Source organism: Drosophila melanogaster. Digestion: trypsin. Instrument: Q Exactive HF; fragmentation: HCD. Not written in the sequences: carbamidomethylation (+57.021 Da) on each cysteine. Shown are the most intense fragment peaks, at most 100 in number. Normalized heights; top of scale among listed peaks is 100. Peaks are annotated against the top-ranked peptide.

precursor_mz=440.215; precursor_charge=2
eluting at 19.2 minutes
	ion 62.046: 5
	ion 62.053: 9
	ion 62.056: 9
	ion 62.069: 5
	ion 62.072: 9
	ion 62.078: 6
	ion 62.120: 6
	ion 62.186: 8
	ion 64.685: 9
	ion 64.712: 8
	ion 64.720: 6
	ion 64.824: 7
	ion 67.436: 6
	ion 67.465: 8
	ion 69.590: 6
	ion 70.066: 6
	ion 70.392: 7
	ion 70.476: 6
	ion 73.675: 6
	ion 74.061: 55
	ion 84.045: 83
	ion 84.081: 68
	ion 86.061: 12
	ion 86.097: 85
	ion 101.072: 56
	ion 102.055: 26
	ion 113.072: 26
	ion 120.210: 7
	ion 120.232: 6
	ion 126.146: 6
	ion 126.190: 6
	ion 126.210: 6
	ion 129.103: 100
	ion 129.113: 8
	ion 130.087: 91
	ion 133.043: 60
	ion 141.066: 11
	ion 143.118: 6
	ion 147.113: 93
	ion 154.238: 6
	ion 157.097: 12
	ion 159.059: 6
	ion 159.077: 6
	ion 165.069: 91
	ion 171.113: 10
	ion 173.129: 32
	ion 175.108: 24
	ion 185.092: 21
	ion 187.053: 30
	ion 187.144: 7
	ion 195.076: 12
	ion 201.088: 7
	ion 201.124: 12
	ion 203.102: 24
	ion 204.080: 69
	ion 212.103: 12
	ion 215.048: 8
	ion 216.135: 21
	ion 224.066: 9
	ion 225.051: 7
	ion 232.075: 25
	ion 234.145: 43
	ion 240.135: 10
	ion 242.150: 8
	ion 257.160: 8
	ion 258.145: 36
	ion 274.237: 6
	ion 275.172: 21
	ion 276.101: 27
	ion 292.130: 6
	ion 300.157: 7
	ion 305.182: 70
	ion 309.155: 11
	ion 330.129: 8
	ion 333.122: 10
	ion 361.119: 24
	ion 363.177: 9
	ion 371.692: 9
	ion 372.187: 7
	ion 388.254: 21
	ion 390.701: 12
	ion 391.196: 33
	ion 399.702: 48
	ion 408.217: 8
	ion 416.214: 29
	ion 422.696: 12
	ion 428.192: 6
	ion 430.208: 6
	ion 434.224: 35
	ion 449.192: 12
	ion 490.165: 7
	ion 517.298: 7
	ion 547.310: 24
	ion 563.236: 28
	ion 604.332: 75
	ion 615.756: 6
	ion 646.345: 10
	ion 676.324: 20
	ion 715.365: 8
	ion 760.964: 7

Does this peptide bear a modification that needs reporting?
Yes, this peptide has oxidation on M1.

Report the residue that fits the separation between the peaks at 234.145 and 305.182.
The residue matching the gap of 71.037 is alanine (A), residue mass 71.037.

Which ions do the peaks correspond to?
129.103  y1-H2O
147.113  y1
130.087  y1-NH3
86.097  immonium L/I
84.045  immonium E-H2O
604.332  y6
305.182  y3
84.081  immonium K-NH3
101.072  immonium Q
234.145  y2
434.224  y4
416.214  y4-H2O
276.101  b2
102.055  immonium E
547.310  y5
216.135  y2-H2O
212.103  b2-CH4SO
333.122  b3
408.217  prec-CH4SO++
715.365  y7-NH3
300.157  int(GLE)
428.192  b4-H2O

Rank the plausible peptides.
1. M[Oxidation]QGLEASK (prob. 99%)
Further peaks fit a co-eluting peptide: CAEEIQK (2+), giving b2 232.075, y2 275.172, b3 361.119, y3 388.254, y4 517.298, y5 646.345